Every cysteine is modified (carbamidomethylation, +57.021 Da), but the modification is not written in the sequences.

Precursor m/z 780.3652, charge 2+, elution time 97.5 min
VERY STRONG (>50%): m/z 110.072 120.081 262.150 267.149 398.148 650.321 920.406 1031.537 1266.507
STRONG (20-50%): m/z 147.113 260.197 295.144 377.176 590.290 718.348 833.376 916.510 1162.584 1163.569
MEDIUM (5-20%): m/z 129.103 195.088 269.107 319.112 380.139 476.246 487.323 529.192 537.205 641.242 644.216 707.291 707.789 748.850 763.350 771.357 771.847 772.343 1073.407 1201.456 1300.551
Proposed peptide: MEHMDGGSLDQVLK (0.99)
Modified residues: none; Monoisotopic mass: 1558.7120 Da; Mass error: +2.5 ppm; Intensity explained: 48%; Cleavages seen: 8 of 13; Residues the ladder does not order: M1-E2, G6-D10
Fragment matches:
* 147.113 = y1
* 260.197 = y2
* 487.323 = y4
* 916.510 = y9
* 1031.537 = y10
* 1162.584 = y11
* 650.321 = y12 2+
* 398.148 = b3
* 529.192 = b4
* 644.216 = b5
* 1073.407 = b10
* 537.205 = b10 2+
* 1201.456 = b11
* 129.103 = y1-H2O
* 380.139 = b3-H2O
* 771.357 = parent-H2O 2+
* 771.847 = parent-NH3 2+
* 269.107 = internal-HM
* 110.072 = imm H
* 772.343 = parent-NH3 2+ iso1

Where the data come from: The sample was prepared from Homo sapiens. Sample conditions: material: peripheral blood mononuclear cell nuclear extract; treatment: none (nuclear proteome); extract: nuclear extract, FASP digest; method: label-free, SAX fractionation; fraction: SAX pH 5. Fragmentation | HCD.